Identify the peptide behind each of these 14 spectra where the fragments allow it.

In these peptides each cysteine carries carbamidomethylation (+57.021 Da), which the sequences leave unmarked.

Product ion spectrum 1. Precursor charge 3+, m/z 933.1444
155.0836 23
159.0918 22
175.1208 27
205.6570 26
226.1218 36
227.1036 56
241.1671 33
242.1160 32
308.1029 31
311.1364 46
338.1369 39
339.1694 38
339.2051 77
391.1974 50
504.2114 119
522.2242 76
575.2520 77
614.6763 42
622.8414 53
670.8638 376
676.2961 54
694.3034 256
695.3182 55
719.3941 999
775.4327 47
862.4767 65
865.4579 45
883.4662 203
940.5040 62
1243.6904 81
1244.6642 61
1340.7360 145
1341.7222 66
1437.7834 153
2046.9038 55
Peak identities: y1 +R = 175.1208 | y3 +SE = 391.1974 | y7 = 775.4327 | y8 +S = 862.4767 | y12 = 1243.6904 | y13 +P = 1340.7360 | y13^2 = 670.8638 | y14 +P = 1437.7834 | y14^2 = 719.3941 | y18^2 = 883.4662 | b3 +(pyro)-QPE = 338.1369 | b5 +PS = 522.2242 | b7 +AT = 694.3034 | b5-H2O = 504.2114 | b6-H2O = 575.2520 | b7-H2O = 676.2961 | internal PG = 155.0836 | internal PQ = 226.1218 | internal PE = 227.1036 | internal PGS = 242.1160 | internal PQL = 339.2051
Best hit: (pyro)-QPEPSATPQLPGSSPPPANVSATLVSER
Assignment confidence: 90%
Alternative assignments: nothing close
Monoisotopic mass: 2796.3930 Da; Stretches of unproven order: Q1-E3, P4-S5, A6-T7, P8-L10, P11-S14, P17-V20, A22-V25, S26-E27

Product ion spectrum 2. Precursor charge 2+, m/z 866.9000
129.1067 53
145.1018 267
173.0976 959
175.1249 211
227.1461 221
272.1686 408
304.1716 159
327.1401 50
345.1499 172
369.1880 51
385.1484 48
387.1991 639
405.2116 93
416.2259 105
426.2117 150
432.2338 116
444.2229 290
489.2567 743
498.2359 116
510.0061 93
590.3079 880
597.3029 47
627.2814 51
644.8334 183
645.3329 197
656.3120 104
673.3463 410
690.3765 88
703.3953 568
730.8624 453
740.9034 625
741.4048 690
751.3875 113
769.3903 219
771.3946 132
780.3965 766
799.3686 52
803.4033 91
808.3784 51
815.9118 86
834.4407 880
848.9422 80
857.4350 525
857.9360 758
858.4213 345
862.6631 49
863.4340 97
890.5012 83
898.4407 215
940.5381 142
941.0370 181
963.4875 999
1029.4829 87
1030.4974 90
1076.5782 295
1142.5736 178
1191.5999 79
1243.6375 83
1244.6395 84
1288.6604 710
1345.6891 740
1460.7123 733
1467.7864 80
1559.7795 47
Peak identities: none
Best hit: TAVDGPDLEMLTGQ(deam)ER
Assignment confidence: 35%
Alternative assignments: TAVDGPDLEMLTGQER at M+1 25%

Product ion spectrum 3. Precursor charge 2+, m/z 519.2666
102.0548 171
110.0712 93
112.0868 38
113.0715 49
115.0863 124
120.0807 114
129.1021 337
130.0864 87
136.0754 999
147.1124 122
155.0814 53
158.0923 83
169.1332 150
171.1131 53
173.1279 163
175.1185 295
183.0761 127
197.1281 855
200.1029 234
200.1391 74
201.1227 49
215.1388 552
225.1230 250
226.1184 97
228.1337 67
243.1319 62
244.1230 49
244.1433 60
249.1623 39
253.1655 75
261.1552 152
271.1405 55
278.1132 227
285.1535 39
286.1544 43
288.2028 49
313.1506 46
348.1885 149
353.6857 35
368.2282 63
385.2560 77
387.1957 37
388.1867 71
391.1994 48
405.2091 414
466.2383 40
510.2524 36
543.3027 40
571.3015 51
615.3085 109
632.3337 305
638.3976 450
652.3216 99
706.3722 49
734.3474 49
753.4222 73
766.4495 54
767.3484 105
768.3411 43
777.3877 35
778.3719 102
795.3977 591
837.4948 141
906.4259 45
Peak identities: y1 +K = 147.1124 | y2 +N = 261.1552 | y3 +S = 348.1885 | y4 +G = 405.2091 | y6 +NL = 632.3337 | y7 +Y = 795.3977 | b2 +(ac)-SL = 243.1319 | y1-H2O = 129.1021 | y1-NH3 = 130.0864 | y4-H2O = 387.1957 | y7-NH3 = 778.3719 | b2-H2O = 225.1230 | b3-H2O = 388.1867 | b5-H2O = 615.3085 | a1 = 102.0548 | a2 = 215.1388 | internal LG = 171.1131 | internal NL-CO = 200.1391 | internal NL = 228.1337 | internal YN = 278.1132 | internal NLG = 285.1535 | internal LYN = 391.1994 | Y immonium = 136.0754
Best hit: (ac)-SLYNLGSNK
Assignment confidence: 99%
Alternative assignments: nothing close
Monoisotopic mass: 1036.5189 Da; Stretches of unproven order: S1-L2, N4-L5

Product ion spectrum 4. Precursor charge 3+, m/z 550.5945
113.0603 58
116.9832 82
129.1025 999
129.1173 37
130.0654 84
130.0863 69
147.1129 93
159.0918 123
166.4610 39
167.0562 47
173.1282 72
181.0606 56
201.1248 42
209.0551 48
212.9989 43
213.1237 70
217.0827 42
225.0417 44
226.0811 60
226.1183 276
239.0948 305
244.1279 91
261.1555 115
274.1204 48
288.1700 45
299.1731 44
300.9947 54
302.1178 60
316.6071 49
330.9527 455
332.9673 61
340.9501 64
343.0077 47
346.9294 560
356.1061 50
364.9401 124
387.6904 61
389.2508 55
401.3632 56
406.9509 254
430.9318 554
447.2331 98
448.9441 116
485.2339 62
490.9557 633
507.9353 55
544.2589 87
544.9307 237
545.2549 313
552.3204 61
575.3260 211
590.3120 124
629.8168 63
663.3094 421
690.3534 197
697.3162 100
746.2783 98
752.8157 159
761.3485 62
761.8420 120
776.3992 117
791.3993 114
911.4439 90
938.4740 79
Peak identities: y1 +K = 147.1129 | y2 +N = 261.1555 | y3 +W = 447.2331 | y5 +TD = 663.3094 | y6 +L = 776.3992 | y12^2 = 761.3485 | b6 = 746.2783 | y1-H2O = 129.1025 | y1-NH3 = 130.0863 | y2-NH3 = 244.1279 | y4-H2O = 544.2589 | y12-NH3^2 = 752.8157 | b8-H2O^2 = 485.2339 | W immonium = 159.0918
Best hit: KEN(deam)EEDKLTDWNK
Assignment confidence: 99%
Alternative assignments: nothing close
Monoisotopic mass: 1648.7580 Da; Stretches of unproven order: E2-D6, T9-D10

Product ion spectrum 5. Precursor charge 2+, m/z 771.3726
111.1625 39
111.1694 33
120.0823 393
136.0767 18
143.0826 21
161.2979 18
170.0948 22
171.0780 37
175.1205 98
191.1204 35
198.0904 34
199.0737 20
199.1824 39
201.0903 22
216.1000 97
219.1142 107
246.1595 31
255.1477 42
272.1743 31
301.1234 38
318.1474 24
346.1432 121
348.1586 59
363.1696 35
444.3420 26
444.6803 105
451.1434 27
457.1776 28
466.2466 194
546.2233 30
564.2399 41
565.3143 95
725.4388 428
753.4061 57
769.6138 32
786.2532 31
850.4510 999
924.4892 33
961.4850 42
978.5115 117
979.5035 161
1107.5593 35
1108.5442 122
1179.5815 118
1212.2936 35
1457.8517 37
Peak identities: y1 +R = 175.1205 | y2 +A = 246.1595 | y4 +GY = 466.2466 | y5 +V = 565.3143 | y7 +ST = 753.4061 | y8 +P = 850.4510 | y9 +Q(deam) = 979.5035 | y10 +E = 1108.5442 | y11 +A = 1179.5815 | b2 +NT = 216.1000 | b3 +F = 363.1696 | y9-H2O = 961.4850 | b2-H2O = 198.0904 | b2-NH3 = 199.0737 | b3-NH3 = 346.1432 | b5-NH3 = 546.2233 | internal FA-CO = 191.1204 | internal AE = 201.0903 | internal FA = 219.1142 | internal FAE = 348.1586 | F immonium = 120.0823 | Y immonium = 136.0767
Best hit: NTFAEQ(deam)PSTVGYAR
Assignment confidence: 99%
Alternative assignments: nothing close
Monoisotopic mass: 1540.7158 Da; Stretches of unproven order: N1-T2, S8-T9, G11-Y12

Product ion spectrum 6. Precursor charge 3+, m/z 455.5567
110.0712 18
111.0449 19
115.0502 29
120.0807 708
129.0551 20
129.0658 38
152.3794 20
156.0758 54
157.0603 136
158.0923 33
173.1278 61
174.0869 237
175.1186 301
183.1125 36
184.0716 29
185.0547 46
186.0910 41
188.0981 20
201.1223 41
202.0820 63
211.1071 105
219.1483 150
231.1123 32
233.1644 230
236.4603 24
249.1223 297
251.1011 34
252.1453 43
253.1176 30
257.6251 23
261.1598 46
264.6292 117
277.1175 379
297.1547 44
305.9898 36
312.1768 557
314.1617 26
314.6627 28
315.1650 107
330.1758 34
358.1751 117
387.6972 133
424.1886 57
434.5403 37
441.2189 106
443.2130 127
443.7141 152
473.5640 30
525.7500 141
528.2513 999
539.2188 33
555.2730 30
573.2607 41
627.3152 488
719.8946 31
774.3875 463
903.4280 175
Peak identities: y1 +R = 175.1186 | y2 +H = 312.1768 | y3 +E = 441.2189 | y4 +S = 528.2513 | y4^2 = 264.6292 | y5 +V = 627.3152 | y5^2 = 314.1617 | y6 +F = 774.3875 | y6^2 = 387.6972 | y7 +E = 903.4280 | y8^2 +F = 525.7500 | b2 +NS = 202.0820 | b3 +L = 315.1650 | y1-NH3 = 158.0923 | y3-NH3 = 424.1886 | y7-H2O^2 = 443.2130 | b2-H2O = 184.0716 | b2-NH3 = 185.0547 | b3-H2O = 297.1547 | b5-H2O = 573.2607 | a2 = 174.0869 | internal SL-CO = 173.1278 | internal SL-H2O = 183.1125 | internal SL = 201.1223 | internal LF-CO = 233.1644 | internal FE-CO = 249.1223 | internal LF = 261.1598 | internal FE = 277.1175 | H immonium = 110.0712 | F immonium = 120.0807
Best hit: NSLFEFVSEHR
Assignment confidence: 99%
Alternative assignments: nothing close
Monoisotopic mass: 1363.6521 Da; Stretches of unproven order: N1-S2

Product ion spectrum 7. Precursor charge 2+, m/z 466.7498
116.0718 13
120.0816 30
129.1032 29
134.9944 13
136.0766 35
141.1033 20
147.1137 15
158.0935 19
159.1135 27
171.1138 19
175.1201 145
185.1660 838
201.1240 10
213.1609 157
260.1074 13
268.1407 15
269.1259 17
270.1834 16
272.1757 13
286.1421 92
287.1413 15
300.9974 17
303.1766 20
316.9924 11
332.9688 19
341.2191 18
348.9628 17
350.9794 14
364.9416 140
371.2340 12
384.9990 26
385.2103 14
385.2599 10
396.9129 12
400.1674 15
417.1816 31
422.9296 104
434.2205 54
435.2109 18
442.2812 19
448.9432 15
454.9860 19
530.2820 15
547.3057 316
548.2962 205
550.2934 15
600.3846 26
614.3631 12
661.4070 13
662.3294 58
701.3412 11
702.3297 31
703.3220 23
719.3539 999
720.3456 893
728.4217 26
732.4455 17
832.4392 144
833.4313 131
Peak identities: y1 +R = 175.1201 | y2 +Q = 303.1766 | y3 +M = 434.2205 | y4 +L = 547.3057 | y5 +D = 662.3294 | y6 +G = 719.3539 | y7 +I = 832.4392 | b2 +VI = 213.1609 | b3 +G = 270.1834 | b4 +D = 385.2103 | y1-NH3 = 158.0935 | y4-NH3 = 530.2820 | y6-H2O = 701.3412 | y6-NH3 = 702.3297 | a2 = 185.1660 | internal IG = 171.1138 | internal MQ = 260.1074 | internal IGD = 286.1421 | internal GDLM = 417.1816
Best hit: VIGDLMQR at M+1
Assignment confidence: 85%
Alternative assignments: nothing close
Monoisotopic mass: 930.4957 Da; Stretches of unproven order: none

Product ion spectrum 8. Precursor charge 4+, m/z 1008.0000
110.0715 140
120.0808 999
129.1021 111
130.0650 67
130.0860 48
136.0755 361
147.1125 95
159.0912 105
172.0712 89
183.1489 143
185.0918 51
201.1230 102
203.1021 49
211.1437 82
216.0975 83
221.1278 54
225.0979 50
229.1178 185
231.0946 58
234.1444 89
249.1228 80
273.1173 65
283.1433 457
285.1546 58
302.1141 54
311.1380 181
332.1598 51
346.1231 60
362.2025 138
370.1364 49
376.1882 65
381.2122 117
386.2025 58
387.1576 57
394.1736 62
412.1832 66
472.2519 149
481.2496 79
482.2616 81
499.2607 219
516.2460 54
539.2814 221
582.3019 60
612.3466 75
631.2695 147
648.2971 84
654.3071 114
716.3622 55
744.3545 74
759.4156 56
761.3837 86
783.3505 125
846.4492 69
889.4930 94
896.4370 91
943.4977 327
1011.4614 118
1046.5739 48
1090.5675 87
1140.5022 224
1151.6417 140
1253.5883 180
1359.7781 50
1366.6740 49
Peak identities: y1 +K = 147.1125 | y3 +SQ = 362.2025 | y4 +H = 499.2607 | y5 +I = 612.3466 | y6 +F = 759.4156 | y7 +S = 846.4492 | y8 +P = 943.4977 | y8^2 = 472.2519 | y9 +F = 1090.5675 | y17^2 = 1046.5739 | y19^2 +PI = 1151.6417 | b2 +FY = 311.1380 | b3 +T = 412.1832 | y1-H2O = 129.1021 | y1-NH3 = 130.0860 | y4-H2O = 481.2496 | b3-H2O = 394.1736 | a2 = 283.1433 | internal GN = 172.0712 | internal PI-CO = 183.1489 | internal PS = 185.0918 | internal DL-CO = 201.1230 | internal PI = 211.1437 | internal NT = 216.0975 | internal HS = 225.0979 | internal DL = 229.1178 | internal N(deam)W = 302.1141 | internal FPS = 332.1598 | internal TED = 346.1231 | internal PSFIH = 582.3019 | H immonium = 110.0715 | F immonium = 120.0808 | Y immonium = 136.0755 | W immonium = 159.0912
Best hit: FYTEDGN(deam)WDLVGNNTPIFFIRDPILFPSFIHSQK
Assignment confidence: 30%
Alternative assignments: FYTEDGNWDLVGN(deam)NTPIFFIRDPILFPSFIHSQK 30%; FYTEDGNWDLVGNN(deam)TPIFFIRDPILFPSFIHSQK 30%

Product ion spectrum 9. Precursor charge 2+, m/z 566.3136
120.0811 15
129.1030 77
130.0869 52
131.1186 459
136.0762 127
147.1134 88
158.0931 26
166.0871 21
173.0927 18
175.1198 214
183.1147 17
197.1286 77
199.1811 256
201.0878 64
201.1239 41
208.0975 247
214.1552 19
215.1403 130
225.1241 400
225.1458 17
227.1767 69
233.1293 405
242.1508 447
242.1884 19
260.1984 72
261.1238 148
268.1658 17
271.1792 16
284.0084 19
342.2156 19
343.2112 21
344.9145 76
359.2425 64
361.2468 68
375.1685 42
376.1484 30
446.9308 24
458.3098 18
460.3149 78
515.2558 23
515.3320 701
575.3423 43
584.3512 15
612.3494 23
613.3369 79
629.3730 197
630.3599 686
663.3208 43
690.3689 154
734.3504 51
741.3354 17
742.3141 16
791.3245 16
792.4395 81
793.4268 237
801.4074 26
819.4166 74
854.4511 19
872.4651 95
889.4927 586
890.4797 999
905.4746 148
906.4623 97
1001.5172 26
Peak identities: y1 +R = 175.1198 | y3 +AL = 359.2425 | y4 +V = 458.3098 | y5 +G = 515.3320 | y6 +N(deam) = 630.3599 | y7 +Y = 793.4268 | y8 +P = 890.4797 | b2 +LQ = 242.1508 | y1-NH3 = 158.0931 | y2-NH3 = 271.1792 | y3-NH3 = 342.2156 | y6-NH3 = 613.3369 | y9-NH3 = 1001.5172 | b2-NH3 = 225.1241 | a2 = 214.1552 | internal PY-CO = 233.1293 | internal PY = 261.1238 | Y immonium = 136.0762
Best hit: LQPYN(deam)GVALR
Assignment confidence: 99%
Alternative assignments: nothing close
Monoisotopic mass: 1130.6084 Da; Stretches of unproven order: L1-Q2, A8-L9

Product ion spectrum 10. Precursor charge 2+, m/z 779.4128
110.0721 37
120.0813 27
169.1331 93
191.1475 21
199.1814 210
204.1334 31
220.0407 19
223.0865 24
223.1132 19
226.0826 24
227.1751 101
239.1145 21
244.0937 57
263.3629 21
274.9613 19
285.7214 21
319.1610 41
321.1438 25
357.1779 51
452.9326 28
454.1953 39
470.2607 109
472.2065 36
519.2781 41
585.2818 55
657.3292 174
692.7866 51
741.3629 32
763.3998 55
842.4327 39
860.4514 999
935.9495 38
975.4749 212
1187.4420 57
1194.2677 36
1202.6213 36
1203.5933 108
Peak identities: y2 +GK = 204.1334 | y3 +D = 319.1610 | y5 +SI = 519.2781 | y7 +PF = 763.3998 | y8 +P = 860.4514 | y9 +D = 975.4749 | y11 +N(deam)L = 1203.5933 | b2 +IL = 227.1751 | b4 +QN(deam) = 470.2607 | y8-H2O = 842.4327 | y12-H2O^2 = 657.3292 | a2 = 199.1814 | internal QN(deam) = 244.0937 | internal LQN(deam) = 357.1779 | internal QN(deam)LD = 472.2065 | F immonium = 120.0813
Best hit: ILQN(deam)LDPPFSIDGK
Assignment confidence: 90%
Alternative assignments: ILQ(deam)NLDPPFSIDGK 10%
Monoisotopic mass: 1556.8086 Da; Stretches of unproven order: P8-F9, S10-I11, G13-K14

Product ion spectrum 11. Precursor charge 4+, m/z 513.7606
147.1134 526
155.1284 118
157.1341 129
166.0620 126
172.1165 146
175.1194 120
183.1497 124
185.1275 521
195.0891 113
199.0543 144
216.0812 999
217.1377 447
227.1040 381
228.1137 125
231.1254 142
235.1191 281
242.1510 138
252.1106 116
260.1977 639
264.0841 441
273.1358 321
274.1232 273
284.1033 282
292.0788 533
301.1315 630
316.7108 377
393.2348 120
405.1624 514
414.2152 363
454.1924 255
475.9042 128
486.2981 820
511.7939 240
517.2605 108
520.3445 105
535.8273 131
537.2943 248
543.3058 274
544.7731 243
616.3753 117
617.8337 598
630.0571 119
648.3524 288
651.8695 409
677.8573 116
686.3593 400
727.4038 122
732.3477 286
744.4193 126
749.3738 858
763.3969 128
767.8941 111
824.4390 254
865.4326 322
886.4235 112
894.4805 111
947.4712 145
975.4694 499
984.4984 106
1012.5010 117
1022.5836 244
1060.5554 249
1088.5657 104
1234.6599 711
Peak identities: y1 +K = 147.1134 | y2 +L = 260.1977 | y4 +PE = 486.2981 | y7 +HRD = 894.4805 | y8 +K = 1022.5836 | y8^2 = 511.7939 | y10 +PD = 1234.6599 | y10^2 = 617.8337 | y11^2 +H = 686.3593 | y12^2 +Y = 767.8941 | y13^2 +L = 824.4390 | b2 +LC = 274.1232 | b3 +M = 405.1624 | y11-NH3^2 = 677.8573 | internal LYH = 414.2152 | internal DKHR = 537.2943 | internal PDKHRD = 749.3738
Best hit: LCMLYHPDKHRDPELK
Assignment confidence: 99%
Alternative assignments: nothing close
Monoisotopic mass: 2051.0081 Da; Stretches of unproven order: L1-C2, P7-D8, H10-D12, P13-E14

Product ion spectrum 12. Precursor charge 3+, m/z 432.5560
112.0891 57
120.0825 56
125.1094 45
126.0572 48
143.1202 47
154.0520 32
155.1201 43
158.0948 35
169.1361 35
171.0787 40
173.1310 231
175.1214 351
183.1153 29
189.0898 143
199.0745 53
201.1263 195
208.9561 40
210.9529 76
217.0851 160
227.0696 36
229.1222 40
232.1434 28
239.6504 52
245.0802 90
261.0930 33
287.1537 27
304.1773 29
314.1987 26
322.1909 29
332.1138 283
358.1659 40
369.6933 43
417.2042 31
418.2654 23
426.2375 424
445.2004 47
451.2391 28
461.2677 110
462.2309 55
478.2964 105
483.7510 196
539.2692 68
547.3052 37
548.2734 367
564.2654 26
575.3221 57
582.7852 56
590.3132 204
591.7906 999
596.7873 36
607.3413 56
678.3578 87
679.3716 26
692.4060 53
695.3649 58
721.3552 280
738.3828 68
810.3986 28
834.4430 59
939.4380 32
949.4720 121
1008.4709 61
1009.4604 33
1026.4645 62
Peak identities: y1 +R = 175.1214 | y3 +FR = 478.2964 | y3^2 = 239.6504 | y4 +E = 607.3413 | y4^2 = 304.1773 | y5 +M = 738.3828 | y5^2 = 369.6933 | y6^2 +L = 426.2375 | y7^2 +D = 483.7510 | y8^2 +E = 548.2734 | y9^2 +S = 591.7906 | b2 +LS = 201.1263 | b4 +ED = 445.2004 | y1-NH3 = 158.0948 | y2-NH3 = 314.1987 | y3-NH3 = 461.2677 | y4-NH3 = 590.3132 | y5-NH3 = 721.3552 | y6-NH3 = 834.4430 | y7-NH3 = 949.4720 | y8-H2O^2 = 539.2692 | y9-H2O^2 = 582.7852 | b2-H2O = 183.1153 | a2 = 173.1310 | a4 = 417.2042 | internal SE-CO = 189.0898 | internal SE-H2O = 199.0745 | internal SE = 217.0851 | internal ED-H2O = 227.0696 | internal DL = 229.1222 | internal ED = 245.0802 | internal ME = 261.0930 | internal SED = 332.1138 | internal EDL = 358.1659 | internal MEFR = 564.2654 | R-NH3 immonium = 112.0891 | F immonium = 120.0825
Best hit: LSEDLMEFRR
Assignment confidence: 99%
Alternative assignments: nothing close
Monoisotopic mass: 1294.6340 Da; Stretches of unproven order: F8-R9

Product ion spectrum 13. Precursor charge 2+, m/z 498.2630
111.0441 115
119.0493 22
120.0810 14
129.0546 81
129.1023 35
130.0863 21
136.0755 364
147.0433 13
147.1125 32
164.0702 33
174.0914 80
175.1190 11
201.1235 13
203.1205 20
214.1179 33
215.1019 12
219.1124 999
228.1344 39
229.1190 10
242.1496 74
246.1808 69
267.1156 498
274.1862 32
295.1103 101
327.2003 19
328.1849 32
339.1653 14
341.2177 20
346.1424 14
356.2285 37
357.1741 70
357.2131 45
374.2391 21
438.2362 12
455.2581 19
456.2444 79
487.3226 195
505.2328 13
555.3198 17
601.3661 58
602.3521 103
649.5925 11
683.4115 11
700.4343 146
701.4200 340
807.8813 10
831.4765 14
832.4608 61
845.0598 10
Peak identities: y1 +K = 147.1125 | y2 +V = 246.1808 | y3 +Q = 374.2391 | y4 +L = 487.3226 | y5 +N(deam) = 602.3521 | y6 +V = 701.4200 | y7 +M = 832.4608 | b2 +YM = 295.1103 | y1-H2O = 129.1023 | y1-NH3 = 130.0863 | y3-H2O = 356.2285 | y3-NH3 = 357.2131 | a2 = 267.1156 | internal N(deam)L-CO = 201.1235 | internal VN(deam) = 215.1019 | internal QV = 228.1344 | internal N(deam)L = 229.1190 | internal LQ = 242.1496 | internal VN(deam)L = 328.1849 | internal LQV = 341.2177 | internal MVN(deam) = 346.1424 | internal N(deam)LQ = 357.1741 | internal VN(deam)LQ = 456.2444 | Y immonium = 136.0755
Best hit: YMVN(deam)LQVK
Assignment confidence: 99%
Alternative assignments: nothing close
Monoisotopic mass: 994.5158 Da; Stretches of unproven order: none

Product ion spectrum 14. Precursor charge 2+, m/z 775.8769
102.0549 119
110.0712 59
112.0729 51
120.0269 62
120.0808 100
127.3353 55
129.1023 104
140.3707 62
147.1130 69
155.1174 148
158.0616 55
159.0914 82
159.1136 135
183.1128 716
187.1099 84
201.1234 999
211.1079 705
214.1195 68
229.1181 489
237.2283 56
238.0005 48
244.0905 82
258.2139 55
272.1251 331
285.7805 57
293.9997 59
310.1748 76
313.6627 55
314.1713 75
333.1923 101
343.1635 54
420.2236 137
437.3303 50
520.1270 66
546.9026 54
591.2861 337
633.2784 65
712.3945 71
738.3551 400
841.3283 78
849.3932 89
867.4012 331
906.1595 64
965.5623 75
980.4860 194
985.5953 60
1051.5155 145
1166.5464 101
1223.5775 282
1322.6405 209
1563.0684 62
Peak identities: y1 +K = 147.1130 | y2 +W = 333.1923 | y3 +S = 420.2236 | y5 +GN = 591.2861 | y6 +F = 738.3551 | y7 +E = 867.4012 | y8 +L = 980.4860 | y9 +A = 1051.5155 | y10 +D = 1166.5464 | y11 +G = 1223.5775 | y12 +V = 1322.6405 | b2 +(ac)-SV = 229.1181 | y1-H2O = 129.1023 | y7-H2O = 849.3932 | b2-H2O = 211.1079 | b3-H2O = 310.1748 | a1 = 102.0549 | a2 = 201.1234 | internal GDA = 244.0905 | internal VGD = 272.1251 | internal ALE = 314.1713 | internal VGDA = 343.1635 | F immonium = 120.0808 | W immonium = 159.0914
Best hit: (ac)-SVVGDALEFGNSWK
Assignment confidence: 99%
Alternative assignments: nothing close
Monoisotopic mass: 1549.7413 Da; Stretches of unproven order: S1-V2, G10-N11

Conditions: Origin (species): Homo sapiens. Protease for the digest: trypsin. Note that fragmentation was by HCD.